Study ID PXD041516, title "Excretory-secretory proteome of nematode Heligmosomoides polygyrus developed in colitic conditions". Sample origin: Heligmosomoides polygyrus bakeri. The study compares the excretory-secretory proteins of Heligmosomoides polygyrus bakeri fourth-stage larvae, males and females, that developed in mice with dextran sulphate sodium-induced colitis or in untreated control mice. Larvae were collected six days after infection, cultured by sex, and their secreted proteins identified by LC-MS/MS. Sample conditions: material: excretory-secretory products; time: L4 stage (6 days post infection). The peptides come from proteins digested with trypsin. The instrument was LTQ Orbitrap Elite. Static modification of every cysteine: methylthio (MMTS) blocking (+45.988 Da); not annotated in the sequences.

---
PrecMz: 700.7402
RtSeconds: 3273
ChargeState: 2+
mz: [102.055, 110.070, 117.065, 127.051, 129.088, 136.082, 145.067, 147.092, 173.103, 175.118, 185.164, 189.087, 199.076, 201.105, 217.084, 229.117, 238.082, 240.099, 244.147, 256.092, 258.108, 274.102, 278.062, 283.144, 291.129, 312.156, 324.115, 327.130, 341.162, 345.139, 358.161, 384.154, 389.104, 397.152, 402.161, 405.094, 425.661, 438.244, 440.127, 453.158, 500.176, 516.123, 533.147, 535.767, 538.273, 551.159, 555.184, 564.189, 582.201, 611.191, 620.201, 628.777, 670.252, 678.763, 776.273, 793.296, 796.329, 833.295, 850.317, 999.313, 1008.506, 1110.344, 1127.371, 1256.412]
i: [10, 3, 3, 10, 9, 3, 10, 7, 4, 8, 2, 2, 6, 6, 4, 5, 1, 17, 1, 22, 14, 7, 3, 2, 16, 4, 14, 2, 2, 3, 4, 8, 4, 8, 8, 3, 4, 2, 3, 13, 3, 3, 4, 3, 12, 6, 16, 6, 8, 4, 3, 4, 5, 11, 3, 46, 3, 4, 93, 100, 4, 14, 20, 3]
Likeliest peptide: GSEQCGPNEECR
ID confidence: 0.99
Modified residues: only the fixed ones | Chemical formula: C50H81N17O22S4 | Monoisotopic mass: 1399.4625 Da | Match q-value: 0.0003 | Precursor neutral mass: 1399.466 Da
Fragment annotation: 175.12 y1 | 324.12 y2 | 453.16 y3 | 582.20 y4 | 793.30 y6 | 397.15 y6(2+) | 850.32 y7 | 425.66 y7(2+) | 999.31 y8 | 1127.37 y9 | 564.19 y9(2+) | 1256.41 y10 | 274.10 b3 | 402.16 b4 | 551.16 b5 | 776.27 y6-NH3 | 833.30 y7-NH3 | 1110.34 y9-NH3 | 555.18 y9-H2O(2+) | 620.20 y10-NH3(2+) | 127.05 b2-H2O | 256.09 b3-H2O | 384.15 b4-H2O | 533.15 b5-H2O | 117.07 a2 | 240.10 internal-EQ-H2O | 258.11 internal-EQ | 278.06 internal-QC | 327.13 internal-SEQ-H2O | 345.14 internal-SEQ | 102.06 imm E